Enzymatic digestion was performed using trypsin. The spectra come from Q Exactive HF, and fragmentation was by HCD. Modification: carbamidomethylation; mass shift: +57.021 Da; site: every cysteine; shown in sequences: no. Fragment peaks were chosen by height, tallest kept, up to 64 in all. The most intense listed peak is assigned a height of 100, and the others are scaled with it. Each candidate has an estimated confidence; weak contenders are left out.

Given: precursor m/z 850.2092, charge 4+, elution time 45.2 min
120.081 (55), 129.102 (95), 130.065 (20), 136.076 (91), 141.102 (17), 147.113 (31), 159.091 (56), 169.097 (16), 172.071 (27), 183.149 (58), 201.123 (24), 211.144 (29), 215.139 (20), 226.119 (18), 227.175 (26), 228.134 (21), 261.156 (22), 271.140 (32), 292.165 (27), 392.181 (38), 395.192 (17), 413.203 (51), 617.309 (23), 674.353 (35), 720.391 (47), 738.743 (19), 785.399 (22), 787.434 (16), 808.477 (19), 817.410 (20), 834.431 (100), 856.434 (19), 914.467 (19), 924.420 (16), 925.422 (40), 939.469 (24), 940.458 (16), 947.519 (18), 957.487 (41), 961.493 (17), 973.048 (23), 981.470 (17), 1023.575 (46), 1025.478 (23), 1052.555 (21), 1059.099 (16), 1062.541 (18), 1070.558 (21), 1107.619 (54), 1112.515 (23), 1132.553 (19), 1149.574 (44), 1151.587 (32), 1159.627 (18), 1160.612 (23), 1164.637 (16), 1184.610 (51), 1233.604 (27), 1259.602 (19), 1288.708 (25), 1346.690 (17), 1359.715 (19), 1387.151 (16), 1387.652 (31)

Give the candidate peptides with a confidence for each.
NGVYTHIATLNPATSEITLIKDDVTKEVLNK
Confidence in the match: confident
Lower-ranked matches: none close

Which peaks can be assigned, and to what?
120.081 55 ?
129.102 95 y1-H2O
130.065 20 ?
136.076 91 Y immonium
141.102 17 ?
147.113 31 y1
159.091 56 ?
169.097 16 ?
172.071 27 b2
183.149 58 ?
201.123 24 ?
211.144 29 ?
215.139 20 ?
226.119 18 ?
227.175 26 ?
228.134 21 ?
261.156 22 y2
271.140 32 b3
292.165 27 ?
392.181 38 ?
395.192 17 ?
413.203 51 ?
617.309 23 ?
674.353 35 ?
720.391 47 ?
738.743 19 y20³⁺
785.399 22 b7
787.434 16 ?
808.477 19 y14²⁺
817.410 20 ?
834.431 100 ?
856.434 19 b8
914.467 19 ?
924.420 16 ?
925.422 40 ?
939.469 24 b9-H2O
940.458 16 b9-NH3
947.519 18 ?
957.487 41 b9
961.493 17 ?
973.048 23 y17²⁺
981.470 17 ?
1023.575 46 y18²⁺
1025.478 23 ?
1052.555 21 b10-H2O
1059.099 16 y19²⁺
1062.541 18 ?
1070.558 21 b10
1107.619 54 y20²⁺
1112.515 23 ?
1132.553 19 ?
1149.574 44 ?
1151.587 32 ?
1159.627 18 ?
1160.612 23 y10
1164.637 16 y21²⁺
1184.610 51 b11
1233.604 27 ?
1259.602 19 ?
1288.708 25 y11
1346.690 17 ?
1359.715 19 ?
1387.151 16 ?
1387.652 31 ?

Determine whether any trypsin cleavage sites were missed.
Missed after K21 and K26; count 2.